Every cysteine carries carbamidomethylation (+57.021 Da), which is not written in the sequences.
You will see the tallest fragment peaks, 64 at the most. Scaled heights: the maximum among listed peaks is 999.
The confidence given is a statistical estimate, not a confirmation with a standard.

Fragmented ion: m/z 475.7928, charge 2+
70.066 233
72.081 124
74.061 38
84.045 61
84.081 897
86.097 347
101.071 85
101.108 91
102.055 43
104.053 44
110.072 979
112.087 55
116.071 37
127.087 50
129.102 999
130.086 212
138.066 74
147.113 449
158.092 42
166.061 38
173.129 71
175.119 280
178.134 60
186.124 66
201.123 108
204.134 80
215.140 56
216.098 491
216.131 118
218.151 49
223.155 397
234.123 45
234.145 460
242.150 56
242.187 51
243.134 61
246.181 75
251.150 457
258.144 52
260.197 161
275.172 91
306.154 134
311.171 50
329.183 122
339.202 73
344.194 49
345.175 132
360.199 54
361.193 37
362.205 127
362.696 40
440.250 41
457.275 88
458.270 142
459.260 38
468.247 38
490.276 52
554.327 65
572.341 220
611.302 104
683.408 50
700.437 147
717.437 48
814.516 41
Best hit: HLKPLQSK
How sure: 99%
Modifications: none
Error: +0.2 ppm
Bonds covered: 5 of 7
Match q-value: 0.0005
Measured neutral mass: 949.571 Da
Assigned peaks: {"129.102": "y1-H2O", "110.072": "immonium H", "84.081": "immonium K-NH3", "216.098": "internal-QS", "234.145": "y2", "251.150": "b2", "147.113": "y1", "223.155": "a2", "86.097": "immonium L/I", "70.066": "immonium P", "572.341": "y5", "130.086": "y1-NH3", "700.437": "y6", "345.175": "y3-NH3", "362.205": "y3", "329.183": "internal-LQS", "216.131": "y2-H2O", "101.108": "immonium K", "457.275": "y4-H2O", "101.071": "immonium Q", "339.202": "internal-PLQ", "554.327": "y5-H2O", "84.045": "immonium Q-NH3", "242.150": "internal-LQ", "242.187": "internal-LK", "683.408": "y6-NH3", "311.171": "internal-LQS-H2O", "344.194": "y3-H2O", "717.437": "b6"}

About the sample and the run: Organism(s): Mus musculus. Sample details: strain: C57BL/6; material: liver; health: healthy adult male; extract: tryptic and Lys-C peptides. The protein sample was treated with trypsin for digestion. The instrument used was Q Exactive.